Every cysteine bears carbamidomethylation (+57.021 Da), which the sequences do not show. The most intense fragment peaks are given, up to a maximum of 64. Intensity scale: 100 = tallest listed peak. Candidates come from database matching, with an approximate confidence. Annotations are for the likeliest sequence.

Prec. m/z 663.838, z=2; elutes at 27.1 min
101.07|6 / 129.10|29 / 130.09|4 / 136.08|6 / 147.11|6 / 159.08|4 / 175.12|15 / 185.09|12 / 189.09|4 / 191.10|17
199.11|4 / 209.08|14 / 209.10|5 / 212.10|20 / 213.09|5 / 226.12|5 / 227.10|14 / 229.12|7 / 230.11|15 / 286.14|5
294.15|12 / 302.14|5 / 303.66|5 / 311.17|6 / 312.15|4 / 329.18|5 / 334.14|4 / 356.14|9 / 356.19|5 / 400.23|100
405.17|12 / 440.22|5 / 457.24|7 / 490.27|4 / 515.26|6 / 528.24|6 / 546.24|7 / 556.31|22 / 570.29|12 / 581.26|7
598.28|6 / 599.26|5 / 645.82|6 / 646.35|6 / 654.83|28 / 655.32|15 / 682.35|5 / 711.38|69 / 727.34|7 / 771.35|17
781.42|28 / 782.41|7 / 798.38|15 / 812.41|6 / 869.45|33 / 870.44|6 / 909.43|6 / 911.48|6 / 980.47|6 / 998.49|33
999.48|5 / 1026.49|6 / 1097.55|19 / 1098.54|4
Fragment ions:
ion	m/z
y1 +R	175.12
y4 +PAG	400.23
y5 +D	515.26
y7 +PV	711.38
y7^2	356.19
y9 +GT	869.45
y10 +E	998.49
y11 +V	1097.55
b2 +QT	230.11
b3 +V	329.18
b8	812.41
y10-18	980.47
b2-18	212.10
b2-17	213.09
b3-18	311.17
b3-17	312.15
b4-18	440.22
b6-18	598.28
b6-17	599.26
b9-18	909.43
a1	101.07
prec-18^2	654.83
prec-17^2	655.32
internal-GT	159.08
internal-TP	199.11
internal-PAG	226.12
internal-VE	229.12
internal-VEG	286.14
Assignment: QTVEGTPVDPAGR
Est. probability: 99%
Modified residues: none
Chemical formula: C55H91N17O21
Intensity explained: 57%
Measured neutral mass: 1325.661 Da
Residues whose order the peaks leave open: Q1-T2, G5-T6, P7-V8, P10-G12
Further peaks fit a co-eluting peptide: VGDGKVPGAPEETA [z=2] - y2 191.10, b5 457.24, y5 546.24, b6 556.31, y8 771.35, b9 781.42

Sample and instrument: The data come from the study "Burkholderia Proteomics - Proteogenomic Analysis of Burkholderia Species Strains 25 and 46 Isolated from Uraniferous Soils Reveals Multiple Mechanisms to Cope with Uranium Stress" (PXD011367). Sampled organism(s): Burkholderia sp. H5.7(2011). Experimental condition: strain: SRS-46; genome: SAMN08567954; material: cells; treatment: uranyl nitrate; dose: 1000 µM uranium; time: 1 day; medium: 4 M medium with 0.04% yeast extract. Protein digestion was performed with trypsin. Note that the instrument was Q Exactive.